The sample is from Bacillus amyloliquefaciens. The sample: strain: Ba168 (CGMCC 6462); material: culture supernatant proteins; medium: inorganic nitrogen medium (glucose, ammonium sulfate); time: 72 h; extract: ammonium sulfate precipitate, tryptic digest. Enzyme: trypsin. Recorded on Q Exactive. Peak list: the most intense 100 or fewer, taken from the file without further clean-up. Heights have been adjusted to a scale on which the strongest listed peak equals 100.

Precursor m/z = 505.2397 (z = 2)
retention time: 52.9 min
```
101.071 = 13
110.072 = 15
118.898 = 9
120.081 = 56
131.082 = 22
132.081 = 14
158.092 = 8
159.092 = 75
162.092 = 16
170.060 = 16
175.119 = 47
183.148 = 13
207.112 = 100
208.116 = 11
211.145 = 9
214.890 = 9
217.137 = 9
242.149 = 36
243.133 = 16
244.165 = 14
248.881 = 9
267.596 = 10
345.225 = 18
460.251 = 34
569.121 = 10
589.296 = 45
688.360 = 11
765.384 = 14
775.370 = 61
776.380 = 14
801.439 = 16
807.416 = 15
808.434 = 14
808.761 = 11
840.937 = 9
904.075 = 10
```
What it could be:
  SFWEDAVR	near certain, 99%
Mods: none
Formula: C46H64N12O14
Theoretical neutral mass: 1008.4665 Da
Intensity explained: 56%
Bond coverage: 5 of 7
Source protein: M3 family oligoendopeptidase (PV946_17650, A0AAP3YGY0)
Species: Bacillus amyloliquefaciens
Measured neutral mass: 1008.465 Da
Residues the ladder does not order: S1-F2, A6-V7
Fragment annotation:
175.119: y1
345.225: y3
460.251: y4
589.296: y5
775.370: y6
158.092: y1-NH3
207.112: a2
120.081: F immonium
159.092: W immonium
208.116: a2 isotope